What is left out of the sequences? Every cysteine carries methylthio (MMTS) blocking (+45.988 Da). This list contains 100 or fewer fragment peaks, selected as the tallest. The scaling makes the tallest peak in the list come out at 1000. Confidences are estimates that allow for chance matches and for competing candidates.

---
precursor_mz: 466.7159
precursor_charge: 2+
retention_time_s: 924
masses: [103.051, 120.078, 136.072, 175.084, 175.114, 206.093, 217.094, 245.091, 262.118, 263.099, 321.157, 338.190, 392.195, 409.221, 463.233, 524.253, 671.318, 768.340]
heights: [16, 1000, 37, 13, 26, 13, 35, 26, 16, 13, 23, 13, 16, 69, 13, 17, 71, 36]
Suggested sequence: FNFDAYR (99%)
Modified residues: none
Monoisotopic mass: 931.4188 Da
Precursor error: -1.7 ppm
Bond coverage: 5 of 6
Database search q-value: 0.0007
Order taken from the database: F1-N2
Assignments: [(120.078, "a1"), (175.114, "y1"), (245.091, "b2-NH3"), (262.118, "b2"), (263.099, "internal-FD"), (321.157, "y2-NH3"), (338.190, "y2"), (392.195, "y3-NH3"), (409.221, "y3"), (524.253, "y4"), (671.318, "y5"), (768.340, "y6-NH3")]

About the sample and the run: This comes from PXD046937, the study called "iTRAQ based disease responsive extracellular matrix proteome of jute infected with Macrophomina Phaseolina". This sample is of Corchorus olitorius origin. Peptides were produced with trypsin as the protease. Data acquired on TripleTOF 6600.